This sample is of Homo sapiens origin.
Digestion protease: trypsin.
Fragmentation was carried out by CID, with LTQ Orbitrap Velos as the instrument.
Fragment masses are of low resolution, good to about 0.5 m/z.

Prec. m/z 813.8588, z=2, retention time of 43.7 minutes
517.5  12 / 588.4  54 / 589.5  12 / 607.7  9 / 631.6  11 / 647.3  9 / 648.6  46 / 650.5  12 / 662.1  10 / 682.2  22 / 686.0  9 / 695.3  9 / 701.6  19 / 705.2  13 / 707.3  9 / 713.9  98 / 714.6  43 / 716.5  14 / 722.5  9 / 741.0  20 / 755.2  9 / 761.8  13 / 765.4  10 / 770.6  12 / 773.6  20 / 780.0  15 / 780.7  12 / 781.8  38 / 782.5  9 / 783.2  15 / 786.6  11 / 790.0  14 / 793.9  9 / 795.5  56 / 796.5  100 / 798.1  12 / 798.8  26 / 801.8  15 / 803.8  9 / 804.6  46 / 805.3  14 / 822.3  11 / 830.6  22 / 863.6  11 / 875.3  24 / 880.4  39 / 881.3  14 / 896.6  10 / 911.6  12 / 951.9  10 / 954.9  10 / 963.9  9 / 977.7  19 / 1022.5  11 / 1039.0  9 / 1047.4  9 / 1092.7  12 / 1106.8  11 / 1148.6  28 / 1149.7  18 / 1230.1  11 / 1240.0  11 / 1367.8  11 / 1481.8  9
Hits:
* AEMM[+15.9949]GNM[+15.9949]ELAEQLK (80%)
* AEM[+15.9949]MGNM[+15.9949]ELAEQLK (15%)
Positional isomers that this scan does not fully resolve.
Observed mass: 1625.703 Da
Labelled peaks (top candidate): y12++ at 713.9, y5 at 588.4, y11++ at 648.6, p-H2O++ at 804.6, y10 at 1148.6, y7 at 830.6, y8 at 977.7, y6 at 701.6, y10 13C at 1149.7, y4 at 517.5, b6 at 650.5, y5 13C at 589.5, b12 at 1367.8, b9-NH3 at 1022.5